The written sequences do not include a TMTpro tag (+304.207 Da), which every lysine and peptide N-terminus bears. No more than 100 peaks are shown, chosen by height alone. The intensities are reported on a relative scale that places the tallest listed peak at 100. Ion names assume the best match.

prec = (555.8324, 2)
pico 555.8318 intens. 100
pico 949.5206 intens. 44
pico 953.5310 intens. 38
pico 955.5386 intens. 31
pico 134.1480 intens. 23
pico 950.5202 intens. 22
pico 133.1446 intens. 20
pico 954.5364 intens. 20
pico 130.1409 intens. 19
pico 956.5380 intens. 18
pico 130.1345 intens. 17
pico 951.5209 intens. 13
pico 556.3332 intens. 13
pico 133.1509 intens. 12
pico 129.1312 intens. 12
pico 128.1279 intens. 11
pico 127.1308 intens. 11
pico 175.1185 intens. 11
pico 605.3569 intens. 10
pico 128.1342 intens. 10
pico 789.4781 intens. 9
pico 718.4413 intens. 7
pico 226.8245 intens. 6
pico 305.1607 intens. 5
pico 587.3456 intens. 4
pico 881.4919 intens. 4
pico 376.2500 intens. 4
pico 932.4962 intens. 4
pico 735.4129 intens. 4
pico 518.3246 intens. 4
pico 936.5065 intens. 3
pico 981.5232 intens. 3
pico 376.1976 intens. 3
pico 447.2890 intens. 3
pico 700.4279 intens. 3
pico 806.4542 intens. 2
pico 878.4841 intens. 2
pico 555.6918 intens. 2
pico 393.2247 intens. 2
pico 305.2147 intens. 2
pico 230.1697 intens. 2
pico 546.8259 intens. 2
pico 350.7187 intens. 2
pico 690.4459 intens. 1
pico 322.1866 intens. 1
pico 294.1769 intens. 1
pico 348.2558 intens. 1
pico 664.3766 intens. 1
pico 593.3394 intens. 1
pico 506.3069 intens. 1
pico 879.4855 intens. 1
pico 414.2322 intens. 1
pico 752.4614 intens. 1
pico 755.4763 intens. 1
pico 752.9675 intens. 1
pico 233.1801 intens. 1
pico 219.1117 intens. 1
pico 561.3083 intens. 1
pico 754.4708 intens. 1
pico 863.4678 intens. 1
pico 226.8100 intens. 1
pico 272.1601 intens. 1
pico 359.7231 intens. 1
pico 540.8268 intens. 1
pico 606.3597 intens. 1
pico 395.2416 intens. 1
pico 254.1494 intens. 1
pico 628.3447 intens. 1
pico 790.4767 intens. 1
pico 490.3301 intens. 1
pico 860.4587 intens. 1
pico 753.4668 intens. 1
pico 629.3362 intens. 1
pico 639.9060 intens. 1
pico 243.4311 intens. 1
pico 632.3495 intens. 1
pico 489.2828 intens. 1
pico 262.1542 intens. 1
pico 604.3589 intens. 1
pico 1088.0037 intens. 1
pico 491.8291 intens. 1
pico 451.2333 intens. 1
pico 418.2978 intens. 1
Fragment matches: 175.1185: y1 +R | 322.1866: y2 +F | 393.2247: y3 +A | 506.3069: y4 +L | 593.3394: y5 +S | 664.3766: y6 +A | 735.4129: y7 +A | 376.2500: b1 +A | 447.2890: b2 +A | 518.3246: b3 +A | 605.3569: b4 +S | 718.4413: b5 +L | 789.4781: b6 +A | 305.1607: y2-NH3 | 376.1976: y3-NH3 | 489.2828: y4-NH3 | 587.3456: b4-H2O | 700.4279: b5-H2O | 348.2558: a1 | 490.3301: a3 | 690.4459: a5 | 546.8259: parent-H2O(2+) | 555.8318: parent(2+) | 254.1494: internal-ASL-H2O | 272.1601: internal-ASL | 305.2147: whole tag | 127.1308: reporter ion | 128.1279: reporter ion | 128.1342: reporter ion | 129.1312: reporter ion | 130.1345: reporter ion | 130.1409: reporter ion | 133.1446: reporter ion | 133.1509: reporter ion | 134.1480: reporter ion | 556.3332: parent(2+) isotope | 606.3597: b4 isotope | 790.4767: b6 isotope
Peptide: AAASLAFR (high)
Modified residues: only the fixed ones | Calculated mass: 1109.6518 Da | Precursor mass error: -1.4 ppm | Share of listed intensity explained: 58% | From protein: Elongation factor G 1 (fusA1, Q6MJ13) | Protein positions: 590-597 | Species: Bdellovibrio bacteriovorus | Neutral mass: 1109.650 Da | Residues the ladder does not order: none

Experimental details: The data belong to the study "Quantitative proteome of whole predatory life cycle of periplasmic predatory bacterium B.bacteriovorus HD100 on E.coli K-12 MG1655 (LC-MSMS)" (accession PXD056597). In terms of species, the sample is from Bdellovibrio bacteriovorus HD100. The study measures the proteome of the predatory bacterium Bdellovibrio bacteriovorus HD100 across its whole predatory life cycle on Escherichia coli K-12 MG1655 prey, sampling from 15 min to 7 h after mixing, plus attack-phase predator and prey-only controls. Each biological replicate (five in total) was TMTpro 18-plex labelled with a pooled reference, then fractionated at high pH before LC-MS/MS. Cell pellets boiled in SDS/DTT, SP3 cleanup, trypsin digestion, TMTpro 18-plex labelling with pooled reference, high-pH reversed-phase prefractionation into 9 pools, nano-LC C18 DDA on Orbitrap with HCD. Conditions of this sample: strain: HD100 and K-12 MG1655; material: cell pellet; genotype: wild type; medium: Ca/HEPES buffer. The enzyme used for digestion was trypsin. The data come from Orbitrap Fusion Lumos.